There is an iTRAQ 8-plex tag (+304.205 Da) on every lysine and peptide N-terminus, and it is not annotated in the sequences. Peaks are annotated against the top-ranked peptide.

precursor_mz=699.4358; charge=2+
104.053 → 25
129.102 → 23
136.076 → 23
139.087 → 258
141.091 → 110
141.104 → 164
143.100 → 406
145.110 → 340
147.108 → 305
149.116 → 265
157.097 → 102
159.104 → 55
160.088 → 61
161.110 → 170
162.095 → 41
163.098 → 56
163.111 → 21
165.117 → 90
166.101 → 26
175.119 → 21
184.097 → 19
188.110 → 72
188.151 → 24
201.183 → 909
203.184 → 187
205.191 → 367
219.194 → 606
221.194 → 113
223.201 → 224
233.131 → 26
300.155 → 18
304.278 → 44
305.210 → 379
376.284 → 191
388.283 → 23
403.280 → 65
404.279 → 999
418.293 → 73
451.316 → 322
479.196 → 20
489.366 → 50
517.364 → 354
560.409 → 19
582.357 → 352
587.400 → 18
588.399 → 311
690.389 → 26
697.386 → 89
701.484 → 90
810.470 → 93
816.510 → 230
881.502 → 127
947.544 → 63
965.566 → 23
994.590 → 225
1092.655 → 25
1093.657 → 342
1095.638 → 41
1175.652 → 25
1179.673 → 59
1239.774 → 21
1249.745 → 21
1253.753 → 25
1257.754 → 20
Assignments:
  104.053 immonium M
  300.155 int(ALD)
  305.210 tag ion
  376.284 a1
  404.279 b1
  451.316 y1
  489.366 a2
  517.364 b2
  560.409 a3
  582.357 y2
  588.399 b3
  697.386 y3
  701.484 b4
  810.470 y4
  816.510 b5
  881.502 y5
  947.544 b6
  994.590 y6
Best match: VLALDMK, probability 99%
PTMs: only the fixed ones
Elemental formula: C49[13C]14H112N14[15N]2O16S
Monoisotopic mass: 1396.8573 Da
Precursor mass error: -0.2 ppm
Bonds covered: 6 of 6
From protein: Epoxide hydrolase 2, cytoplasmic (A0A3Q1GP77)
Taxon: Acanthochromis polyacanthus
Order not fixed by the main ion series: none

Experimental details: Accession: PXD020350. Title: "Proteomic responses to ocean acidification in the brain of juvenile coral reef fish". The sample was sourced from Acanthochromis polyacanthus. Experimental condition: material: whole brain; time: juvenile, 5 weeks old; extract: protein, tryptic peptides, SCX fractionated; mixed channels: control and elevated CO2 (short-term, long-term, inter-generational) for sensitive and tolerant parental phenotypes. Cleavage enzyme: trypsin. Spectra from Q Exactive HF.